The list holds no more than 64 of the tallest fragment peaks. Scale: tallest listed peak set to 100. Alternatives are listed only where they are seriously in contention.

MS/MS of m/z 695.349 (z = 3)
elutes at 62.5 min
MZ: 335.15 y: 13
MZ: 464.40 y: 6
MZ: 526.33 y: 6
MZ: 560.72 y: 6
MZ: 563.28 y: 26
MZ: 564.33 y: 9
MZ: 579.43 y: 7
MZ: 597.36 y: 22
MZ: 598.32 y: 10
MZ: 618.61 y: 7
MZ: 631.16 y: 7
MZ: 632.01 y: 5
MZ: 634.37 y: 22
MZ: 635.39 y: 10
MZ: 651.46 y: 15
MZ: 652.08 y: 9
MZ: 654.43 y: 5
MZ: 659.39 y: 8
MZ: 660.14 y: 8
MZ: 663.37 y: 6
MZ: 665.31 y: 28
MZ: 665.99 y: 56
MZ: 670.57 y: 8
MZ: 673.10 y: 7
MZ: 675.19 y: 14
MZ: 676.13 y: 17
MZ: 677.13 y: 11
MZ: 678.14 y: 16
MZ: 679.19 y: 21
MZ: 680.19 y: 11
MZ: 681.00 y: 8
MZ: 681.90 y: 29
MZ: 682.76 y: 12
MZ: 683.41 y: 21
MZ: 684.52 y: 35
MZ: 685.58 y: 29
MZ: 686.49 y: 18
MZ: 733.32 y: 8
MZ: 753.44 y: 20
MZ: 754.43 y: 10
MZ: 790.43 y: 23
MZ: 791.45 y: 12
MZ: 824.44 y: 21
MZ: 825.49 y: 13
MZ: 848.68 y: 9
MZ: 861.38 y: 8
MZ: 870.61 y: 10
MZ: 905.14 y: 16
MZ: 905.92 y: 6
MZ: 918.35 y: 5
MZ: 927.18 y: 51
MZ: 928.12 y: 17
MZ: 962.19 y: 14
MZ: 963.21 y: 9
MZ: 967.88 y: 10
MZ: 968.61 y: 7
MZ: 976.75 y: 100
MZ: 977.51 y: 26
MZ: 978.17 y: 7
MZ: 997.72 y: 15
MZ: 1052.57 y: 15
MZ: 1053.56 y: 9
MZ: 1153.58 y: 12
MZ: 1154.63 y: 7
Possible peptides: no reliable match

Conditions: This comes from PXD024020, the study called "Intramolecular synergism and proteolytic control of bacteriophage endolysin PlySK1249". The study's record names Streptococcus agalactiae FSL S3-026 and Streptococcus dysgalactiae subsp. equisimilis SK1249. Proteolytic enzyme: trypsin. Low-resolution MS/MS; allow 0.5 m/z on fragment masses.